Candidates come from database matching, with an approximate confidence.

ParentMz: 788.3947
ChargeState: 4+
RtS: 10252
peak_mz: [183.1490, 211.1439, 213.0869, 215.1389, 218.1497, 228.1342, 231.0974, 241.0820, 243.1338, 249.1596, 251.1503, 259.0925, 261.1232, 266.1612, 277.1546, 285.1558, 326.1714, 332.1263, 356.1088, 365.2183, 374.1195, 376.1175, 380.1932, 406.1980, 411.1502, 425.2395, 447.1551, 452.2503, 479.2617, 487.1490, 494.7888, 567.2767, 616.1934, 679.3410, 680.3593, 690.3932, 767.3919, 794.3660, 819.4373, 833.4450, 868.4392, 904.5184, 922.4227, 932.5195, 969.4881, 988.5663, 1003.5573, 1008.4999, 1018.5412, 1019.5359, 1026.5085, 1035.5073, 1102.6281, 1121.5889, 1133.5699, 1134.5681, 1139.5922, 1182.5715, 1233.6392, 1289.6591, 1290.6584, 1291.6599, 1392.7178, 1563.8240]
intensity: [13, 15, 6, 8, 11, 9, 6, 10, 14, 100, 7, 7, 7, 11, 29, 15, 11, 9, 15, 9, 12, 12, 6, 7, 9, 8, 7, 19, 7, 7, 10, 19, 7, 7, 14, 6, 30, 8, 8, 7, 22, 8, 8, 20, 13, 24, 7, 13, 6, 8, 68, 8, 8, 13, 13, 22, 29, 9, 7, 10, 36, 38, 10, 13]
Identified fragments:
- 249.16: a2+
- 1026.51: y10+
- 767.39: y7+
- 1139.59: y11+
- 277.15: b2+
- 868.44: y8+
- 567.28: y5+
- 452.25: y4+
- 356.11: int. EED-H2O
- 680.36: y6+
- 243.13: int. LE
- 1121.59: y11-H2O+
- 1563.82: y15+
- 969.49: y9+
- 1008.50: y10-H2O+
- 376.12: int. EDM
- 374.12: int. EED
- 266.16: int. HK
- 218.15: y2+
- 326.17: int. PDL
- 241.08: int. EE-H2O
- 365.22: y3+
- 332.13: int. MEA
- 215.14: int. LE-CO
- 794.37: b13++
- 425.24: int. PDLV
- 259.09: int. EE
- 447.16: int. DMEA
- 479.26: int. VLEH
- 406.20: b3+
- 213.09: int. PD
- 231.10: int. EE-CO
- 380.19: int. LEH
Peptide candidates:
1. YLEEDMEAVLEHKPDLVIGTTSLDSFAK [90%]
Mass error: +0.6 ppm
Explained intensity: 61%
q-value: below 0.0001
Species: Chlorobaculum tepidum
Neutral mass: 3149.550 Da

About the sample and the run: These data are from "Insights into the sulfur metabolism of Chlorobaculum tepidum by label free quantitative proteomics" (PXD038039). The sample originates from Chlorobaculum tepidum TLS. The proteins had been digested by trypsin. Ions fragmented via HCD.